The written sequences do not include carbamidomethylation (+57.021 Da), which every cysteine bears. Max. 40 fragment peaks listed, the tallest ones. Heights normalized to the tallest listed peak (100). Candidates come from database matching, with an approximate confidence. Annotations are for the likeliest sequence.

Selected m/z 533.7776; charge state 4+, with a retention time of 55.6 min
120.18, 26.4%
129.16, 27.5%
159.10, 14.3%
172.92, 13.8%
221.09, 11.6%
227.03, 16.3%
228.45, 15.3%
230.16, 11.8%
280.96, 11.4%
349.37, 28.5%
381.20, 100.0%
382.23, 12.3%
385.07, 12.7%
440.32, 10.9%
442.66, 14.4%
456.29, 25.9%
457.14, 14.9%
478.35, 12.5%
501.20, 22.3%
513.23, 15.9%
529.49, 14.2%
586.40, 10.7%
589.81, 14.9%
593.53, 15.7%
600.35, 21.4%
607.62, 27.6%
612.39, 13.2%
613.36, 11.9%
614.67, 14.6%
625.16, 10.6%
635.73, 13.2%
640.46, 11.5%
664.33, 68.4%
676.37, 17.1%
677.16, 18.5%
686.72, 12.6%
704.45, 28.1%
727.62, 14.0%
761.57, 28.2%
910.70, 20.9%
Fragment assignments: y4 = 478.35, y6 = 664.33, y7 = 761.57, y7^2 = 381.20, b8 = 910.70, b13^2 = 686.72, y1-18 = 129.16, b11^2 or y5 = 607.62, p-18^4 = 529.49, imm F = 120.18
Peptide matches:
  LKDVSHMVVGFGTPGEAM[Oxidation]LK [90%]
Elemental formula: C94H154N24O28S2
Calculated mass: 2131.0806 Da
Bond coverage: 4 of 19
Neutral mass: 2131.081 Da

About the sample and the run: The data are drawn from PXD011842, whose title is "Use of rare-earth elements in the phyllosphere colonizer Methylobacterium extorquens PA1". The sample derives from Methylorubrum extorquens PA1. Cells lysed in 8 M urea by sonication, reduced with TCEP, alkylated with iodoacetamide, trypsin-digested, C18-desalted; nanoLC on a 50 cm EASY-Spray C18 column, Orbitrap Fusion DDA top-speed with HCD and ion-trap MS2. The sample: strain: PA1; material: bacterial cells. Protein digestion was performed with trypsin. Run on Orbitrap Fusion, fragmented with HCD. Fragments were measured at unit resolution, so match them within 0.5 m/z.